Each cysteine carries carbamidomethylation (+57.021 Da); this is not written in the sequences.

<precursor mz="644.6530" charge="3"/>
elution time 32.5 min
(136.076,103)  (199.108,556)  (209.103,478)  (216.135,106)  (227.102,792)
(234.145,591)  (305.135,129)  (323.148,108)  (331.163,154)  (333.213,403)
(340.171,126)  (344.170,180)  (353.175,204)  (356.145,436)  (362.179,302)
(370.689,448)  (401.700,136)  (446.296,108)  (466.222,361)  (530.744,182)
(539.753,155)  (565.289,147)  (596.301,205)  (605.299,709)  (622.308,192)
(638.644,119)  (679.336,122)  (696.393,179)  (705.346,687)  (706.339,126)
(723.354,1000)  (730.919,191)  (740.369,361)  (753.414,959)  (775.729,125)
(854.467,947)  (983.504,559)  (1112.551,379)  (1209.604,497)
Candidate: HANK(+114.04)GTPEETGSYLVSK
Estimated confidence: 99%
Modified residues: a diglycine remnant of ubiquitin on K4 | Formula: C82H130N24O30 | Calculated mass: 1930.9385 Da | Matched intensity: 87% | Protein's organism: Mus musculus
Peak labels:
136.076,imm. Y
199.108,internal TP
209.103,b2+
216.135,y2-H2O+
227.102,internal PE
234.145,y2+
305.135,b3-H2O+
323.148,b3+
333.213,y3+
353.175,b6-H2O++
356.145,internal PEE
362.179,b6++
401.700,b7-H2O++
446.296,y4+
466.222,b8-H2O++
530.744,b9-H2O++
539.753,b9++
565.289,b4+
596.301,y11-H2O++
605.299,y11++
622.308,b5+
638.644,precursor-H2O+++
696.393,y6+
705.346,b6-H2O+
706.339,b6-NH3+
723.354,b6+
753.414,y7+
854.467,y8+
983.504,y9+
1112.551,y10+
1209.604,y11+

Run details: organism=Mus musculus. The study profiles protein ubiquitination in mouse macrophages polarized by different stimuli. Macrophages treated with PBS (control), LPS (pro-inflammatory) or IL-4 (alternative stimulation) were subjected to ubiquitin-remnant (K-ε-GG) peptide enrichment and label-free LC-MS/MS, one run per condition. The enzyme used for digestion was trypsin. The peptide ions were fragmented by HCD; the mass spectrometer was Q Exactive.